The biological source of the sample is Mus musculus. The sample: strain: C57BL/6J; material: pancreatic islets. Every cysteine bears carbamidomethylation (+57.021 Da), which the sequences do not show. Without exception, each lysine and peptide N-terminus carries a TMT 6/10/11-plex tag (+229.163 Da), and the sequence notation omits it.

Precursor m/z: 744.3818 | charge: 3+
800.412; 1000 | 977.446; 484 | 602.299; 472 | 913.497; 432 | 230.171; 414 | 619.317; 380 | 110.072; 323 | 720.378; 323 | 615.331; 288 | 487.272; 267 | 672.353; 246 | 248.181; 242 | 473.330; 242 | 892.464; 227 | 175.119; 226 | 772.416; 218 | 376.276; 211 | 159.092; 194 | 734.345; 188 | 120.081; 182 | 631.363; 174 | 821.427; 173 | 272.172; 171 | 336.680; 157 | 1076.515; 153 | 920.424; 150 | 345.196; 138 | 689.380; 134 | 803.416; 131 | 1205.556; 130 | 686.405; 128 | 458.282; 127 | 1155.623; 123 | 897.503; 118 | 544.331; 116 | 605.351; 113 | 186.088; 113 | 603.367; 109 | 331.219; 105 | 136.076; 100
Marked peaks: {"y1": 175.119, "y6": 619.317, "y7": 734.345, "y8": 920.424, "y9": 977.446, "y10": 1076.515, "y11": 1205.556, "b2": 487.272, "b3": 615.331, "b4": 672.353, "b5": 800.412, "b6": 913.497, "b8": 1155.623, "a1": 331.219, "a5": 772.416, "int. QG": 186.088, "Imm-W": 159.092, "whole tag": 230.171}
Matches: {"EQQGQLLEVGWN[Deamidated]NTASAR": "confident, 98%"}
Share of listed intensity explained: 55%; Protein match: Tetraspanin-13 (Tspan13, Q9D8C2); Location: 102-119; Species: Mus musculus; Neutral mass: 2230.124 Da; Order not fixed by the main ion series: E1-Q2, N13-A17